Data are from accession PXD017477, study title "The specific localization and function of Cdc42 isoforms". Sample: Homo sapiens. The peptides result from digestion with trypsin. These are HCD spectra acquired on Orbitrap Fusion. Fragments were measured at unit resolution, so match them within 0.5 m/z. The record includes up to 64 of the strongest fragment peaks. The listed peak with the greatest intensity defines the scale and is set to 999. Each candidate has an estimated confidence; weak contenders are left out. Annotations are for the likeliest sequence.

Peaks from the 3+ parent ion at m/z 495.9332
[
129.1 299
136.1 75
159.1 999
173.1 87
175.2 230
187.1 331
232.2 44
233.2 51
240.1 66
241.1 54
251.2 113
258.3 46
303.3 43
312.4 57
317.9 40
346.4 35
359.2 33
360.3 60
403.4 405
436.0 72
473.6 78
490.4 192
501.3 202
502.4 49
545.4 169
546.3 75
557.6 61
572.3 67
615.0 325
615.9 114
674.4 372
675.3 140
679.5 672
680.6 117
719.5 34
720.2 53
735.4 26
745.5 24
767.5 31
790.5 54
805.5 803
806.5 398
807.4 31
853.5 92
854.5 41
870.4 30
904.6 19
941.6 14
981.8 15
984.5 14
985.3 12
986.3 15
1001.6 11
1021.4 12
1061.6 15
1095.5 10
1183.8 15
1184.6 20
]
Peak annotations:
175.2	y(1)
359.2	y(3)
870.4	y(7)
436.0	y(7)++
1001.6	y(8)
501.3	y(8)++
615.0	y(10)++
679.5	y(11)++
258.3	b(2)
187.1	b(3)++
853.5	y(7)-NH3
240.1	b(2)-H2O
854.5	y(7)-NH3 isotope
Rank 1: KENLMPREELAR
ID confidence: 0.99
Mods: none; Chemical formula: C62H108N20O20S; Monoisotopic mass: 1484.7769 Da; Protein: Rho guanine nucleotide exchange factor 11 (ARHGEF11, O15085); Location: 766-777; Organism: Homo sapiens; Measured neutral mass: 1484.778 Da